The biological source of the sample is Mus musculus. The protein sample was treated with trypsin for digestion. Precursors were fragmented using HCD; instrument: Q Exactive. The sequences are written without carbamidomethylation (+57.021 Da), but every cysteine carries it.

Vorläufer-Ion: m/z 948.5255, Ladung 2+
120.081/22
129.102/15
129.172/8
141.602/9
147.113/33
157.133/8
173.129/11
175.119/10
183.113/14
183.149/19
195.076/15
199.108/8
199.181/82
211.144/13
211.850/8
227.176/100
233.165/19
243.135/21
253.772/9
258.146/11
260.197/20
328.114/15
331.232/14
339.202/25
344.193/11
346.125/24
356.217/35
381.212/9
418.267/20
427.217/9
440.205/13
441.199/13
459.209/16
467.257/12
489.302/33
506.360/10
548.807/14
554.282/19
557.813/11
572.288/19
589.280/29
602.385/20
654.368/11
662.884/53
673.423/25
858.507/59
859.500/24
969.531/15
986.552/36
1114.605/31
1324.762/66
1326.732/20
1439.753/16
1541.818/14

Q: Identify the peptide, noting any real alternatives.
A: ILETDPLQQGQALASALK, probability 0.99

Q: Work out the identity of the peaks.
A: 129.102 (y1-18); 147.113 (y1); 183.149 (internal PL-28); 199.181 (a2); 211.144 (internal PL); 227.176 (b2); 243.135 (internal LE); 260.197 (y2); 328.114 (internal ETD-18); 331.232 (y3); 339.202 (internal PLQ); 346.125 (internal ETD); 356.217 (b3); 418.267 (y4); 427.217 (internal TDPL); 459.209 (internal LETD); 467.257 (internal PLQQ); 489.302 (y5); 548.807 (y11-18^2); 554.282 (b5-18); 557.813 (y11^2); 572.288 (b5); 602.385 (y6); 654.368 (y13-17^2); 662.884 (y13^2); 673.423 (y7); 858.507 (y9); 969.531 (y10-17); 986.552 (y10); 1114.605 (y11); 1324.762 (y13)

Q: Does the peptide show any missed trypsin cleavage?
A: Missed sites: 0.

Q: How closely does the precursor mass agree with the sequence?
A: The m/z should be 948.5255 in theory, so the error is 0.0 ppm.